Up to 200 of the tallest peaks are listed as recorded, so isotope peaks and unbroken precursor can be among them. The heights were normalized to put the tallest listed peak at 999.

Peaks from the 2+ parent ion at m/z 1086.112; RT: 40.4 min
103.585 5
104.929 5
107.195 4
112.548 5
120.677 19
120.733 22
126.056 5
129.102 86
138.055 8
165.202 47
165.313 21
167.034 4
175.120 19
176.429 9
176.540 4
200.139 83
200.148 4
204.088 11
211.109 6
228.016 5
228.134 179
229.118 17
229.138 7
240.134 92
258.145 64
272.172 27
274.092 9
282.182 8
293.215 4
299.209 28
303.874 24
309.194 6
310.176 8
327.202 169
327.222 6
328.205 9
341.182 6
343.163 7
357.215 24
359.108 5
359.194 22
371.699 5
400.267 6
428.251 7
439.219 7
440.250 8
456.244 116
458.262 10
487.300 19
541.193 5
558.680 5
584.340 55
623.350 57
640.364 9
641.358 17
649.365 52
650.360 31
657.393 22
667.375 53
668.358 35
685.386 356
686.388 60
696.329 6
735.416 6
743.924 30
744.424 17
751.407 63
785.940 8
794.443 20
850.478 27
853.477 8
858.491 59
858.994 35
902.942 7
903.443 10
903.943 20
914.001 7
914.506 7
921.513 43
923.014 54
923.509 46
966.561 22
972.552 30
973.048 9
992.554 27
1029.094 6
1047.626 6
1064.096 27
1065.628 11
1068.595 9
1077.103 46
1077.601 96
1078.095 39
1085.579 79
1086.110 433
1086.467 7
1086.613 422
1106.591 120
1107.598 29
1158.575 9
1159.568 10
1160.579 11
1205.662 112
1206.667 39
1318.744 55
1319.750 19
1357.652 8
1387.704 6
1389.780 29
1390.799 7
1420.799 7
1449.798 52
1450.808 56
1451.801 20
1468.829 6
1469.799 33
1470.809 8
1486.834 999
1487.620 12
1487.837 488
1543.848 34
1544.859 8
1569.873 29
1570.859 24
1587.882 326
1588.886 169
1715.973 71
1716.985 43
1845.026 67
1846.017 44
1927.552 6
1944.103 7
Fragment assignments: y1 at 175.120; y2 at 272.172; y3 at 400.267; y4 at 487.300; y5 at 650.360; y6 at 751.407; y7 at 850.478; y8 at 921.513; y9 at 992.554; y10 at 1106.591; y11 at 1205.662; y12 at 1318.744; y13 at 1389.780; y14 at 1486.834; y14++ at 743.924; y15 at 1587.882; y15++ at 794.443; y16 at 1715.973; y16++ at 858.491; y17 at 1845.026; y17++ at 923.014; y18 at 1944.103; y18++ at 972.552; y19++ at 1029.094; b2 at 228.134; b3 at 327.202; b4 at 456.244; b5 at 584.340; b6 at 685.386; b8 at 853.477; b9 at 966.561; b10 at 1065.628; y14-H2O at 1468.829; y14-NH3 at 1469.799; y15-H2O at 1569.873; y17-H2O++ at 914.001; b2-NH3 at 211.109; b3-H2O at 309.194; b3-NH3 at 310.176; b4-NH3 at 439.219; b6-H2O at 667.375; b6-NH3 at 668.358; b10-H2O at 1047.626; a2 at 200.139; a3 at 299.209; a4 at 428.251; a6 at 657.393; precursor-H2O++ at 1077.103; precursor-NH3++ at 1077.601; precursor++ at 1086.110; int VE at 229.118; int EK-H2O at 240.134; int EK at 258.145; int PAL at 282.182; int EKT-H2O at 341.182; int VEK at 357.215; int EKT at 359.194; int VEKT at 458.262; b2 isotope at 229.138; b3 isotope at 328.205; b6 isotope at 686.388; y14++ isotope at 744.424; y16++ isotope at 858.994; y17-H2O++ isotope at 914.506; y17++ isotope at 923.509; y18++ isotope at 973.048; precursor-NH3++ isotope at 1078.095; precursor++ isotope at 1086.613; y10 isotope at 1107.598; y11 isotope at 1206.667; y12 isotope at 1319.750; y14-NH3 isotope at 1470.809; y14 isotope at 1487.837; y15 isotope at 1588.886; y16 isotope at 1716.985; y17 isotope at 1846.017
Peptide matches:
1. NLVEKTPALVNAAVTYSKPR	99%
PTMs: none
Calculated monoisotopic mass: 2170.2110 Da
Bond coverage: 19 of 19
Protein: ATP synthase F(0) complex subunit g, mitochondrial (ATP5MG, O75964)
Protein positions: 7-26
Protein's organism: Homo sapiens
Neutral mass: 2170.209 Da

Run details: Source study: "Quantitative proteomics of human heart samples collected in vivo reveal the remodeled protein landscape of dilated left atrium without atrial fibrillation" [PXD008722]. Taxon: Homo sapiens. Recorded for this sample: material: right atrium biopsy; clinical group: mitral valve regurgitation; fraction: 6. Digested with trypsin. Precursors were fragmented using HCD; instrument: Q Exactive.